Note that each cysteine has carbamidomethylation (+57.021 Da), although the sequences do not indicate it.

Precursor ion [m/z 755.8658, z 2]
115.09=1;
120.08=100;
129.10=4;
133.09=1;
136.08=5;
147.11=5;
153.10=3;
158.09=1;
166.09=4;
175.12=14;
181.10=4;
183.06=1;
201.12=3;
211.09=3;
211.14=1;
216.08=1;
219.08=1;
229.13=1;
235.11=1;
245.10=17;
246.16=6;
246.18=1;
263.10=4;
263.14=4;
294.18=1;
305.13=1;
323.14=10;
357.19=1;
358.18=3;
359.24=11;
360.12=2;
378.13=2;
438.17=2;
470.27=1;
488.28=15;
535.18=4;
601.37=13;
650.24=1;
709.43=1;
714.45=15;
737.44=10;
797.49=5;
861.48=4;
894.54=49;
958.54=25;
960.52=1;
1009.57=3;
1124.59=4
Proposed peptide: [Formyl]-FFDDPM[Oxidation]LLELAR (prob. 0.85)
PTMs: formylation on the N-terminus and oxidation on M6
Matched intensity: 84%
Backbone bonds with an ion: 10 of 11
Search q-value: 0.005
Neutral mass: 1509.717 Da
Order taken from the database: F1-F2
Fragment matches: 175.12: y1, 246.16: y2, 359.24: y3, 488.28: y4, 601.37: y5, 714.45: y6, 861.48: y7, 958.54: y8, 323.14: b2, 438.17: b3, 650.24: b5, 158.09: y1-NH3, 229.13: y2-NH3, 470.27: y4-H2O, 797.49: y7-CH4SO, 894.54: y8-CH4SO, 1009.57: y9-CH4SO, 1124.59: y10-CH4SO, 305.13: b2-H2O, 535.18: b4-H2O, 235.11: internal FD-CO, 245.10: internal PM[Oxidation], 263.10: internal FD, 358.18: internal PM[Oxidation]L, 360.12: internal DPM[Oxidation], 378.13: internal FDD, 120.08: Imm-F

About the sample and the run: Species listed for the study: Spodoptera frugiperda and Trichoplusia ni. The sample: strain: Sf21; material: cells; extract: tryptic peptides, high pH reversed-phase prefractionated; method: MaxQuant Andromeda peak list, HCD FTMS. Proteins were digested with trypsin. Multiply charged fragments may be listed at their singly charged m/z, since the data were charge-deconvoluted.